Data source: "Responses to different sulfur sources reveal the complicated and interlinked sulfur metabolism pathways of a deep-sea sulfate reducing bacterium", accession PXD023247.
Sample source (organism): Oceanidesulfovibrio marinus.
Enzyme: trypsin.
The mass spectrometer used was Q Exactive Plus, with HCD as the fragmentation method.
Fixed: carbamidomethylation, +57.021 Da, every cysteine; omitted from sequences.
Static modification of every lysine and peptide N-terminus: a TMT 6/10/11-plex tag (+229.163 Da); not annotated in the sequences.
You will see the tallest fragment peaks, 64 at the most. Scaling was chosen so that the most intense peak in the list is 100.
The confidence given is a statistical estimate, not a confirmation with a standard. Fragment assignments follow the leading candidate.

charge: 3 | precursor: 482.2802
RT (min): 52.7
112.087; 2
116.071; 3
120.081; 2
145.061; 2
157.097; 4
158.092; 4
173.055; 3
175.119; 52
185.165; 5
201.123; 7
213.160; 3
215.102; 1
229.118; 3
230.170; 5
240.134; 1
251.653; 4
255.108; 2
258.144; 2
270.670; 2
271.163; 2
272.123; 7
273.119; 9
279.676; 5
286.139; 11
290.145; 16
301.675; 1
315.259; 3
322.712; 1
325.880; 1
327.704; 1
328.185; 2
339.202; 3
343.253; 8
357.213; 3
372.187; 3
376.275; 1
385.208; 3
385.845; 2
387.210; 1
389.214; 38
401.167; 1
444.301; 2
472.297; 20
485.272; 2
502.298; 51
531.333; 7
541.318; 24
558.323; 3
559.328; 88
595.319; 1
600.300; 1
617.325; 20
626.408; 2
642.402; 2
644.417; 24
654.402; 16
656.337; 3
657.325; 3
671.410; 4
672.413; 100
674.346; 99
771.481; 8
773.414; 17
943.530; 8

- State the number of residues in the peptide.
  Length: 11 residues.

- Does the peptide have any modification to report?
  No, none.

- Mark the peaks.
  175.12 y(1), 290.15 y(2), 389.21 y(3), 502.30 y(4), 251.65 y(4)^2+, 617.33 y(5), 674.35 y(6), 773.41 y(7), 387.21 y(7)^2+, 343.25 b(1), 472.30 b(2), 559.33 b(3), 672.41 b(4), 771.48 b(5), 943.53 b(7), 158.09 y(1)-17, 273.12 y(2)-17, 372.19 y(3)-17, 485.27 y(4)-17, 600.30 y(5)-17, 656.34 y(6)-18, 657.33 y(6)-17, 541.32 b(3)-18, 654.40 b(4)-18, 315.26 a(1), 444.30 a(2), 531.33 a(3), 644.42 a(4), 145.06 internal-GD-28, 157.10 internal-VG, 173.06 internal-GD, 185.17 internal-LV-28, 201.12 internal-SL, 213.16 internal-LV, 215.10 internal-VD, 229.12 internal-DL, 272.12 internal-VGD, 286.14 internal-GDL, 328.19 internal-DLV, 357.21 internal-SLVG, 385.21 internal-LVGD, 112.09 immonium R-17, 230.17 intact tag

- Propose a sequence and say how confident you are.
  LESLVGDLVDR (0.99)

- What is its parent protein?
  Chaperone protein DnaK (dnaK, A0A6P1ZEN0), residues 299 to 309.